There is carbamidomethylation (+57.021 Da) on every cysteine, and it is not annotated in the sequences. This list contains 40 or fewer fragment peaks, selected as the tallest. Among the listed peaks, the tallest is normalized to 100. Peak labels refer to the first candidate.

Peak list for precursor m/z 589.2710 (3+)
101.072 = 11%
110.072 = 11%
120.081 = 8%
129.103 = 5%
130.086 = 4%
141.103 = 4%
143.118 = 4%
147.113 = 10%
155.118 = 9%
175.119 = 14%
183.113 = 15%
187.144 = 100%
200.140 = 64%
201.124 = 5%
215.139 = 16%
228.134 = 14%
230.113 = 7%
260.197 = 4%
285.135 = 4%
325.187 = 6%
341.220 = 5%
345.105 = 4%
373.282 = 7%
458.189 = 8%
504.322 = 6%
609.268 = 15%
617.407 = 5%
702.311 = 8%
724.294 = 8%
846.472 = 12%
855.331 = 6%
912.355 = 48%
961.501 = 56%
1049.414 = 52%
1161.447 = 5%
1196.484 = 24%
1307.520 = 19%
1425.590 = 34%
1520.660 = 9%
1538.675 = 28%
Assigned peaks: 101.072 imm Q, 110.072 imm H, 120.081 imm F, 175.119 y(1), 187.144 int(LT-CO), 200.140 a(2), 215.139 int(LT), 228.134 b(2), 230.113 int(TQ), 285.135 int(FH), 341.220 b(3), 609.268 y(5), 724.294 y(6), 855.331 y(7), 912.355 y(8), 1049.414 y(9), 1196.484 y(10), 1307.520 y(11)-NH3, 1425.590 y(12), 1520.660 y(13)-H2O, 1538.675 y(13)
Top hit: NLLTQFHGMDMTSDR
Posterior probability: 0.99
Elemental formula: C73H116N22O25S2
Theoretical neutral mass: 1764.7923 Da
Share of listed intensity explained: 74%
Backbone bonds with an ion: 9 of 14
Stretches of unproven order: N1-L2, T4-Q5, M11-D14

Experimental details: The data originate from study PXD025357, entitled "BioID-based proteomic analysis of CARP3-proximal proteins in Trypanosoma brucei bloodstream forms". The sample derives from Trypanosoma brucei. Conditions of this sample: material: cells; time: bloodstream form. Digestion: trypsin. Source instrument: Q Exactive. Fragments with a clear isotope pattern were recalculated as singly charged ions.